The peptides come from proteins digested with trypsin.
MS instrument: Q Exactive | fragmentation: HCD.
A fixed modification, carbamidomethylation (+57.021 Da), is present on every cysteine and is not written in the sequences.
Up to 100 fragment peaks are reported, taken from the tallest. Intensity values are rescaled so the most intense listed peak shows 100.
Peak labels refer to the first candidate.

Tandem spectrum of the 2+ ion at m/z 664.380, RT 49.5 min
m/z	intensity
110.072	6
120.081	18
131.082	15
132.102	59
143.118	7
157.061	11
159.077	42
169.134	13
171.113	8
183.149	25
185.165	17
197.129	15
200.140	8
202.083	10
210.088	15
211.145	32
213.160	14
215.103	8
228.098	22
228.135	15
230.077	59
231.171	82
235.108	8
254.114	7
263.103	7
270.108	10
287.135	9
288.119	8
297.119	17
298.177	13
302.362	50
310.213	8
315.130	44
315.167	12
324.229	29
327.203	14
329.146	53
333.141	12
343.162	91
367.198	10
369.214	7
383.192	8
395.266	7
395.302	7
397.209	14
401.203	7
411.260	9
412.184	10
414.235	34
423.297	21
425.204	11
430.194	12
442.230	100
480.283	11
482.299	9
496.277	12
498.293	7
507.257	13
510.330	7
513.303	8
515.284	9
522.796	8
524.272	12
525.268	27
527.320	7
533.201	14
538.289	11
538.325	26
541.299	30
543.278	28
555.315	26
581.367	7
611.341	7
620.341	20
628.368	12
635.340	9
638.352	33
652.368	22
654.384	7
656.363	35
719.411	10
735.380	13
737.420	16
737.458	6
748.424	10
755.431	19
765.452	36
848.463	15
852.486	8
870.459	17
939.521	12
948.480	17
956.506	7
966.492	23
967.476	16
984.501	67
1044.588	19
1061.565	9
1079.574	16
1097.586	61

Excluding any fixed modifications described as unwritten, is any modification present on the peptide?
No, none to report.

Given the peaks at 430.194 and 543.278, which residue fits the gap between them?
The interval measures 113.084 and matches leucine or isoleucine (L/I), residue mass 113.084.

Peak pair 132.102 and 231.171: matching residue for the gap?
The step is 99.069; valine (V) has residue mass 99.068 and matches it.

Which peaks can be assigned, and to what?
132.10	y(1) +L
231.17	y(2) +V
159.08	b(2) +AS
333.14	b(4) +SS
430.19	b(5) +P
543.28	b(6) +I
656.36	b(7) +I
755.43	b(8) +V
870.46	b(9) +D
984.50	b(10) +N
1097.59	b(11) +L
213.16	y(2)-H2O
555.32	y(5)-H2O
654.38	y(6)-H2O
228.10	b(3)-H2O
315.13	b(4)-H2O
412.18	b(5)-H2O
525.27	b(6)-H2O
638.35	b(7)-H2O
737.42	b(8)-H2O
966.49	b(10)-H2O
967.48	b(10)-NH3
1079.57	b(11)-H2O
131.08	a(2)
515.28	a(6)
628.37	a(7)
956.51	a(10)
298.18	int(SPI)
324.23	int(PII)
327.20	int(NLV)
329.15	int(VDN)
343.16	int(DNL)
411.26	int(SPII)
423.30	int(PIIV)
442.23	int(IVDN)
538.33	int(PIIVD)
652.37	int(PIIVDN)

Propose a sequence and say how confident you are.
#1 ASSSPIIVDNLVL [0.99]

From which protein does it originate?
Outer membrane protein assembly factor BamB (bamB, A0AAN5PFP1), residues 191 to 203.

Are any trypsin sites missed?
No.

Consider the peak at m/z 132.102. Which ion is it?
m/z 132.102 is y(1): the last residue (L), charge 1+.

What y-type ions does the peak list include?
y1 and y2.